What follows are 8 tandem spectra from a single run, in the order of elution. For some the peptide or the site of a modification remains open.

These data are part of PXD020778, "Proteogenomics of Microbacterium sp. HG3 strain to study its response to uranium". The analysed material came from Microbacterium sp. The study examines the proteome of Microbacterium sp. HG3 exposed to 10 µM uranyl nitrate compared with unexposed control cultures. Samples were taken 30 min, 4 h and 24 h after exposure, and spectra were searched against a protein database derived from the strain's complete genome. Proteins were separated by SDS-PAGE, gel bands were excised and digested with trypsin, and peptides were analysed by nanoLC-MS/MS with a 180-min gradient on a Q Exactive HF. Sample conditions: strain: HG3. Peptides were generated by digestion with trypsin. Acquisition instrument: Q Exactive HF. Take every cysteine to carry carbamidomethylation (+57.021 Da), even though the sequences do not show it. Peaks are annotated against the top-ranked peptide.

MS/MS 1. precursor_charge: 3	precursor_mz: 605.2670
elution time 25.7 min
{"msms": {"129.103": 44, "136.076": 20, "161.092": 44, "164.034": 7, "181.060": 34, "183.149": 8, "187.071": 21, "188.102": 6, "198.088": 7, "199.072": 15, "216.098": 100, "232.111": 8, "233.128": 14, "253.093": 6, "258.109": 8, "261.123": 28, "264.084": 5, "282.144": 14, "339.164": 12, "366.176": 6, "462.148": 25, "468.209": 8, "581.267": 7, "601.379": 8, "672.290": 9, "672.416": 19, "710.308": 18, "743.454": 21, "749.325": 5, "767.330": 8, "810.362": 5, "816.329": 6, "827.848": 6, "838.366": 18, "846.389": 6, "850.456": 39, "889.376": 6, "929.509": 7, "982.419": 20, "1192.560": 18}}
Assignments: no assignments
Candidates: unknown

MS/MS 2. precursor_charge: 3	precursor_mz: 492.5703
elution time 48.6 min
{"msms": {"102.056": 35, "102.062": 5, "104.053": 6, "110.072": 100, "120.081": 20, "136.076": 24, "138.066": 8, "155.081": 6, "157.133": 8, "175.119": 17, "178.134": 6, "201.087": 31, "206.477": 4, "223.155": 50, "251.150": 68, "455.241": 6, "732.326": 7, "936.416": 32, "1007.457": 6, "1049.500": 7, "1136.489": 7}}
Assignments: no assignments
Candidates: not identified

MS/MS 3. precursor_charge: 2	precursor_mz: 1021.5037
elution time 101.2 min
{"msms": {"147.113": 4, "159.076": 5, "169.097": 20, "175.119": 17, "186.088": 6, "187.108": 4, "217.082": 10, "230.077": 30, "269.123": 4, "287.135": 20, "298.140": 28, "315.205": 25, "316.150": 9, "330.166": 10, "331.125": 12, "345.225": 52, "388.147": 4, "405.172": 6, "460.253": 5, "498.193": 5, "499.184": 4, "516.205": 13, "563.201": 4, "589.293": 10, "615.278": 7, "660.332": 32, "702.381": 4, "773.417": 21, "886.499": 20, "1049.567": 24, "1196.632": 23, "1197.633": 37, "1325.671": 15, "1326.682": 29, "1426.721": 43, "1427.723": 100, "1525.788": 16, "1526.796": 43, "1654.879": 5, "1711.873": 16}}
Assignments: no assignments
Candidates: no confident match
Seems to contain ions of: NDTGQVTEFYLLAEDGLR, charge 2, m/z 1021.00; its peaks: y1 175.119, b2 230.077, b3 331.125, y3 345.225, b4 388.147, y4 460.253, b5 516.205, y5 589.293, y6 660.332, y7 773.417, y8 886.499, y9 1049.567, y10 1196.632, y11 1325.671, y12 1426.721, y13 1525.788

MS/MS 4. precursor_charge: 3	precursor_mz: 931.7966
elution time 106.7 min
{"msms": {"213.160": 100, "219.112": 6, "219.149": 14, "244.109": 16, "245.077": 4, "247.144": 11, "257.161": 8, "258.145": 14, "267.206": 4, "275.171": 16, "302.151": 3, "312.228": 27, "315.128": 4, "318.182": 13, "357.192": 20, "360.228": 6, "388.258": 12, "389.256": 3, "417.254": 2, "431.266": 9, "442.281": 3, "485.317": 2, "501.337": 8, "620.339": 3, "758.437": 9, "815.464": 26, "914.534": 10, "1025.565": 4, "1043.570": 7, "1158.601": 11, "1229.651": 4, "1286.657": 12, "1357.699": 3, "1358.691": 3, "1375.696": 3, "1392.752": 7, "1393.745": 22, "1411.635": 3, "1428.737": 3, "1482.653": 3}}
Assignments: no assignments
Candidates: no confident match

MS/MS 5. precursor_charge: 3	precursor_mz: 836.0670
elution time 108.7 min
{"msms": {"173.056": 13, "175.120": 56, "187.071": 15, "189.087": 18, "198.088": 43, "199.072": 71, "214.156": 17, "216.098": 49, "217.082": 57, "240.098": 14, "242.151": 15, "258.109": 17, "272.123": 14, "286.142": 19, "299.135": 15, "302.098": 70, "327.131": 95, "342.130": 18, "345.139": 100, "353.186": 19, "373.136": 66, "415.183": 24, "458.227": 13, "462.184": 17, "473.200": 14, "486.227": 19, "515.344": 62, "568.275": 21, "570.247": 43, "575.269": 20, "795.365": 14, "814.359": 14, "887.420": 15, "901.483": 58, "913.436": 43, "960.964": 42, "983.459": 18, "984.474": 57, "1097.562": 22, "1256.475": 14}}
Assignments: no assignments
Candidates: no reliable match

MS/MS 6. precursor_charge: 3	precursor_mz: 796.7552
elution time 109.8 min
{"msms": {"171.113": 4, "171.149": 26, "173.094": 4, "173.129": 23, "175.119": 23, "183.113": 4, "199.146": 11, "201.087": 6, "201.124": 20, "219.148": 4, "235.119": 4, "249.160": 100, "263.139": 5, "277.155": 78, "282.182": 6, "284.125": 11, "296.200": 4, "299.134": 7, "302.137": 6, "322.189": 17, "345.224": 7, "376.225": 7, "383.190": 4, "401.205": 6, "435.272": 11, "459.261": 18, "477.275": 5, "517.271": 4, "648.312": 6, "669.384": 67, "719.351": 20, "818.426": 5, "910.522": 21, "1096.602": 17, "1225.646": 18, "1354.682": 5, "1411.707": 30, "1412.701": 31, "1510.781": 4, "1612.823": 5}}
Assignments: no assignments
Candidates: no confident match
Seems to contain ions of: YLVTVAETVGEEWLQPHLFR, charge 3, m/z 796.42; its peaks: y1 175.119, b2 277.155, y2 322.189, b3 376.225, y3 435.272, y5 669.384, y7 910.522, y8 1096.602, y9 1225.646, y10 1354.682, y11 1411.707, y12 1510.781

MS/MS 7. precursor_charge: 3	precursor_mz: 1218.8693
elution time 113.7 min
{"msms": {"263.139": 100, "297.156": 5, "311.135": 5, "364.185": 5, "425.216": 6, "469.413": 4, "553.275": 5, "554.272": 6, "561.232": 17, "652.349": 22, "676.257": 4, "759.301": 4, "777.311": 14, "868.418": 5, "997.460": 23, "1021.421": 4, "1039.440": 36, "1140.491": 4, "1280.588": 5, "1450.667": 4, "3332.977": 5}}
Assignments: no assignments
Candidates: no confident match

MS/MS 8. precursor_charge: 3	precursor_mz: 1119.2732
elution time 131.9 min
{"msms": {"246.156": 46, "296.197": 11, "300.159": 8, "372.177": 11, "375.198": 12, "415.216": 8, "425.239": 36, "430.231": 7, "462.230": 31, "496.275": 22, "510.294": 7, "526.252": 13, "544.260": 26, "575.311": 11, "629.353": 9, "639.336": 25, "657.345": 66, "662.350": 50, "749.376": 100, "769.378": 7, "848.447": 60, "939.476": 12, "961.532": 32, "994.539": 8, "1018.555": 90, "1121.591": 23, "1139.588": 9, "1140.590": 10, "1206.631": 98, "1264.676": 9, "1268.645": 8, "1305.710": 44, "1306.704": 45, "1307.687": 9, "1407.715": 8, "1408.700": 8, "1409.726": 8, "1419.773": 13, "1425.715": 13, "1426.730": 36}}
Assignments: no assignments
Candidates: unknown